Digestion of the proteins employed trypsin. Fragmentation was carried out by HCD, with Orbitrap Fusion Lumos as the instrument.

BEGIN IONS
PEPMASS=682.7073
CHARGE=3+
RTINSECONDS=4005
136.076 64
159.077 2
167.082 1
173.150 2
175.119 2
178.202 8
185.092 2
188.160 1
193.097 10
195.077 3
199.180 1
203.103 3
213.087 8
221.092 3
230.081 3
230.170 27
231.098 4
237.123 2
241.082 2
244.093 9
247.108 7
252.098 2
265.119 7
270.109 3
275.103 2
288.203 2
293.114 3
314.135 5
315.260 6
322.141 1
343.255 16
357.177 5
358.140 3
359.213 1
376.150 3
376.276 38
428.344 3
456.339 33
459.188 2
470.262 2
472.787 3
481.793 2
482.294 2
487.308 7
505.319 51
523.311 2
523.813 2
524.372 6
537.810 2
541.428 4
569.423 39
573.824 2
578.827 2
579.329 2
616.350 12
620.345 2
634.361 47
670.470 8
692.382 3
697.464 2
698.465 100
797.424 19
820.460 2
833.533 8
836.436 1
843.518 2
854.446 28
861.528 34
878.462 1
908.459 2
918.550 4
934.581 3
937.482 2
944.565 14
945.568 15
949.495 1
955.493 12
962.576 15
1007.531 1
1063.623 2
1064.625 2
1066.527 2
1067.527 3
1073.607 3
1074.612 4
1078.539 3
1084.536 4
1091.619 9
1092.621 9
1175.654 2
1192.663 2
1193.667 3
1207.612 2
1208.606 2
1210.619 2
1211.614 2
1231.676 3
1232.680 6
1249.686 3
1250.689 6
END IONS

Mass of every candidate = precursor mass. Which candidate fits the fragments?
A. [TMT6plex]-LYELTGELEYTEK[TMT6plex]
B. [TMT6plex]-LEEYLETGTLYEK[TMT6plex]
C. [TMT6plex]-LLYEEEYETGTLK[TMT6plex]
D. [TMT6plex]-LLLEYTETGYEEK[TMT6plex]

The peptide is [TMT6plex]-LLLEYTETGYEEK[TMT6plex] (D).

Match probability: 99%
Identified fragments: 136.076 (imm. Y) | 159.077 (internal TG) | 193.097 (internal GY-CO) | 203.103 (internal TE-CO) | 213.087 (internal TE-H2O) | 221.092 (internal GY) | 230.170 (cleaved tag) | 231.098 (internal TE) | 237.123 (internal YT-CO) | 247.108 (internal YT-H2O) | 265.119 (internal YT) | 275.103 (internal EY-H2O) | 293.114 (internal EY) | 315.260 (a1) | 322.141 (internal TGY) | 343.255 (b1) | 376.276 (y1) | 428.344 (a2) | 456.339 (b2) | 487.308 (y2-H2O) | 505.319 (y2) | 541.428 (a3) | 569.423 (b3) | 616.350 (y3-H2O) | 634.361 (y3) | 670.470 (a4) | 698.465 (b4) | 797.424 (y4) | 833.533 (a5) | 836.436 (y5-H2O) | 843.518 (b5-H2O) | 854.446 (y5) | 861.528 (b5) | 934.581 (a6) | 937.482 (y6-H2O) | 944.565 (b6-H2O) | 945.568 (b6-H2O isotope) | 955.493 (y6) | 962.576 (b6) | 1063.623 (a7) | 1066.527 (y7-H2O) | 1073.607 (b7-H2O) | 1074.612 (b7-H2O isotope) | 1084.536 (y7) | 1091.619 (b7) | 1092.621 (b7 isotope) | 1192.663 (b8) | 1231.676 (b9-H2O) | 1249.686 (b9)